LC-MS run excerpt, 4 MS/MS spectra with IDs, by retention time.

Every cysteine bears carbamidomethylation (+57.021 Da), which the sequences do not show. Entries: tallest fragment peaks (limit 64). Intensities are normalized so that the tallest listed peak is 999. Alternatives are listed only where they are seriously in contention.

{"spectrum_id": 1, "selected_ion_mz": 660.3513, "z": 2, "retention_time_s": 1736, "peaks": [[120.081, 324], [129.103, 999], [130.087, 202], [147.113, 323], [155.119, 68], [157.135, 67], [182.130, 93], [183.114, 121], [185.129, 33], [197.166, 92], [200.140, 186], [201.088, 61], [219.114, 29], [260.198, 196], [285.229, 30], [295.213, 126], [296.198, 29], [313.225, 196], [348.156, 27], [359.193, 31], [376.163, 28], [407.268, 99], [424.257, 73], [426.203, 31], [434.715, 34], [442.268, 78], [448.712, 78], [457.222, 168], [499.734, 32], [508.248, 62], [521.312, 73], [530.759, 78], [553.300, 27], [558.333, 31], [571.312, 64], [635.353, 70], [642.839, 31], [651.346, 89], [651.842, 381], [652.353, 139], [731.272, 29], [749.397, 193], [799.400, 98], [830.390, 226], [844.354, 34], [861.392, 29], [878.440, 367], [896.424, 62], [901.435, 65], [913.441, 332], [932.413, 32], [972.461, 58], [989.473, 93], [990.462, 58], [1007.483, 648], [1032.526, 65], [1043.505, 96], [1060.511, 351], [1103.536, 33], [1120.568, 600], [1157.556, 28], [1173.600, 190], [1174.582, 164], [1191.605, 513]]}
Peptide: KAIEENNNFIK
Chance of being right: 99%
Molecular formula: C58H94N16O19
Theoretical neutral mass: 1318.6881 Da
Precursor error: -0.1 ppm
Peak annotations:
120.081: imm(F)
129.103: y1-H2O
130.087: y1-NH3
147.113: y1
157.135: int(AI-CO)
182.130: b2-H2O
183.114: b2-NH3
185.129: int(AI)
200.140: b2
260.198: y2
285.229: a3
295.213: b3-H2O
296.198: b3-NH3
313.225: b3
376.163: int(NNF)
407.268: y3
424.257: b4-H2O
442.268: b4
448.712: b8-NH3²⁺
457.222: b8²⁺
521.312: y4
530.759: b9²⁺
553.300: b5-H2O
571.312: b5
635.353: y5
651.346: prec-H2O²⁺
651.842: prec-NH3²⁺
749.397: y6
799.400: b7
878.440: y7
913.441: b8
989.473: y8-H2O
990.462: y8-NH3
1007.483: y8
1060.511: b9
1103.536: y9-NH3
1120.568: y9
1173.600: b10
1174.582: y10-NH3
1191.605: y10

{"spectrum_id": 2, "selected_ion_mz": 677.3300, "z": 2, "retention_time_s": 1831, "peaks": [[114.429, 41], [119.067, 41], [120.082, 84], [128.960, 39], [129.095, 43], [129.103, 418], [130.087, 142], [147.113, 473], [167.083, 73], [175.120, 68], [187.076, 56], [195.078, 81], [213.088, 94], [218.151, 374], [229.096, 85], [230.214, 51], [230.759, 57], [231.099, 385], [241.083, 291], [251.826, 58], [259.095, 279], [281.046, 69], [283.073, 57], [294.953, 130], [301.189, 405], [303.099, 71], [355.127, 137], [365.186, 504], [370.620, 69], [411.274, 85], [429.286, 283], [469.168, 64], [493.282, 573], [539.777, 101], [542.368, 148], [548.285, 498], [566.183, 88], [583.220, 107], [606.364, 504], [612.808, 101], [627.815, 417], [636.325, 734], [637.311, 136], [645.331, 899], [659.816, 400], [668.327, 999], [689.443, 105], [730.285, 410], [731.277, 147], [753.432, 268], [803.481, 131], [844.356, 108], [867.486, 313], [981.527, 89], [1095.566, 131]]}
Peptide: EENNNFIKM(ox)AK
Chance of being right: 99%
Molecular formula: C57H92N16O20S
Theoretical neutral mass: 1352.6395 Da
Precursor error: +4.4 ppm
Peak annotations:
120.082: imm(F)
129.103: y1-H2O
130.087: y1-NH3
147.113: y1
218.151: y2
229.096: int(NN)
231.099: a2
241.083: b2-H2O
259.095: b2
301.189: y3-CH4SO
355.127: b3-H2O
365.186: y3
429.286: y4-CH4SO
469.168: b4-H2O
493.282: y4
539.777: y9-NH3²⁺
542.368: y5-CH4SO
548.285: y9²⁺
583.220: b5-H2O
606.364: y5
612.808: y10²⁺
645.331: prec-CH4SO²⁺
668.327: prec-H2O²⁺
730.285: b6-H2O
731.277: b6-NH3
753.432: y6
803.481: y7-CH4SO
844.356: b7-NH3
867.486: y7
981.527: y8
1095.566: y9

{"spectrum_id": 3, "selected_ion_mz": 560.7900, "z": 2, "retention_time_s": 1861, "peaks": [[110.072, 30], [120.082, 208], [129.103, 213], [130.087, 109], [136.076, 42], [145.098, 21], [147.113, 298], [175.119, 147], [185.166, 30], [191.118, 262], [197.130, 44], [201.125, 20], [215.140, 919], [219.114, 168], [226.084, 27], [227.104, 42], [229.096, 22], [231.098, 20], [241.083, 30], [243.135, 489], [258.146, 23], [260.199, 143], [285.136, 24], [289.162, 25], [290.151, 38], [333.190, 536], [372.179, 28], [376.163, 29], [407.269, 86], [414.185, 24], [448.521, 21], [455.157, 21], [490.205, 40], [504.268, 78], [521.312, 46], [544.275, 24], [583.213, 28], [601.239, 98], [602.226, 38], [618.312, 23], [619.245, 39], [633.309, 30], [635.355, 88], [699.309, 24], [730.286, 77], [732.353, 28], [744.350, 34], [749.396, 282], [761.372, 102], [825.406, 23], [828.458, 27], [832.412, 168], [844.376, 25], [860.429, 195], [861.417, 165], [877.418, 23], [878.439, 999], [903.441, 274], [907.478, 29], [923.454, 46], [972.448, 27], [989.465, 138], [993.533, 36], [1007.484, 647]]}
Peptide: IEENNNFIK
Chance of being right: 99%
Molecular formula: C49H77N13O17
Theoretical neutral mass: 1119.5560 Da
Precursor error: +8.4 ppm
Peak annotations:
120.082: imm(F)
129.103: y1-H2O
130.087: y1-NH3
147.113: y1
215.140: a2
229.096: int(NN)
243.135: b2
260.199: y2
372.179: b3
376.163: int(NNF)
407.269: y3
490.205: int(NNNF)
521.312: y4
635.355: y5
749.396: y6
860.429: y7-H2O
861.417: y7-NH3
878.439: y7
989.465: y8-H2O
1007.484: y8

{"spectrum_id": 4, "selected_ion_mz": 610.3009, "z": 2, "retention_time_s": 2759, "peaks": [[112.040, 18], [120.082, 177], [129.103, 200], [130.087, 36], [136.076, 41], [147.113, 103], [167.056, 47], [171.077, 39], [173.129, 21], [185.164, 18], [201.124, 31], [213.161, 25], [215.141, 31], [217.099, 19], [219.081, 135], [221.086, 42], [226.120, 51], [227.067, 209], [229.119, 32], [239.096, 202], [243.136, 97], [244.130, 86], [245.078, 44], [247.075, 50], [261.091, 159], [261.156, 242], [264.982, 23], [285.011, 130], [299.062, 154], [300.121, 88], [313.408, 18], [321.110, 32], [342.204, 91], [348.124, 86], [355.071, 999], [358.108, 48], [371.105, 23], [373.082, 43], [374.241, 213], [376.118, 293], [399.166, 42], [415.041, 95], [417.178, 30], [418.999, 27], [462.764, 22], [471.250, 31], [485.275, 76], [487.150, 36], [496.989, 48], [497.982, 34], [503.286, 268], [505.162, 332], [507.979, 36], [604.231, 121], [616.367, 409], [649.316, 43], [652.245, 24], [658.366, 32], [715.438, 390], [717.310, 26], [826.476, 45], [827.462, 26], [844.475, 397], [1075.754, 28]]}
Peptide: (ac)-SDMEVIELNK
Chance of being right: 99%
Molecular formula: C51H86N12O20S
Theoretical neutral mass: 1218.5802 Da
Precursor error: +5.8 ppm
Peak annotations:
129.103: y1-H2O
130.087: y1-NH3
147.113: y1
185.164: int(VI-CO)
201.124: int(EV-CO)
213.161: int(VI)
215.141: int(IE-CO)
219.081: int(DM-CO)
227.067: b2-H2O
229.119: int(EV)
243.136: int(IE)
244.130: y2-NH3
245.078: b2
247.075: int(DM)
261.091: int(ME)
261.156: y2
342.204: int(EVI)
348.124: a3
358.108: b3-H2O
374.241: y3
376.118: b3
471.250: int(EVIE)
485.275: y4-H2O
487.150: b4-H2O
503.286: y4
505.162: b4
604.231: b5
616.367: y5
715.438: y6
717.310: b6
826.476: y7-H2O
827.462: y7-NH3
844.475: y7

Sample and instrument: Sample: Homo sapiens. Fragmentation: HCD.